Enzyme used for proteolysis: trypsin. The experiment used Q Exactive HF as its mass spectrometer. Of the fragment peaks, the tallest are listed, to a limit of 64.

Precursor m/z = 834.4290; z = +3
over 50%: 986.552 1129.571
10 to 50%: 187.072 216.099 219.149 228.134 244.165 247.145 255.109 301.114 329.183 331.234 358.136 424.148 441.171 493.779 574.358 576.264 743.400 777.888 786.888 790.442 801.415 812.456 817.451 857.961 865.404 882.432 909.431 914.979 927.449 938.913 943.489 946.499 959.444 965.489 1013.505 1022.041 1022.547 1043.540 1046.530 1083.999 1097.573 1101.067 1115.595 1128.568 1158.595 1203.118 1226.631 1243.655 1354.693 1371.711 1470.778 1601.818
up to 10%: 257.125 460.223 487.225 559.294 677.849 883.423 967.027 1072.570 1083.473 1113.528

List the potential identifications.
1. DANGTITNIMVQQEPVSETTKPK, 0.90

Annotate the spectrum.
244.165 -> y2, 574.358 -> y5, 790.442 -> y7, 986.552 -> y9, 493.779 -> y9^2, 1115.595 -> y10, 1243.655 -> y11, 1371.711 -> y12, 1470.778 -> y13, 1601.818 -> y14, 801.415 -> y14^2, 857.961 -> y15^2, 914.979 -> y16^2, 965.489 -> y17^2, 1022.041 -> y18^2, 1072.570 -> y19^2, 1101.067 -> y20^2, 187.072 -> b2, 301.114 -> b3, 358.136 -> b4, 1097.573 -> y10-H2O, 1226.631 -> y11-NH3, 1354.693 -> y12-NH3, 677.849 -> y12-NH3^2, 441.171 -> b5-H2O, 882.432 -> b9-H2O, 883.423 -> b9-NH3, 1113.528 -> b11-NH3, 216.099 -> TN internal, 228.134 -> NI internal, 257.125 -> QQ internal, 329.183 -> ITN internal, 460.223 -> TNIM internal, 1022.547 -> y18^2 iso1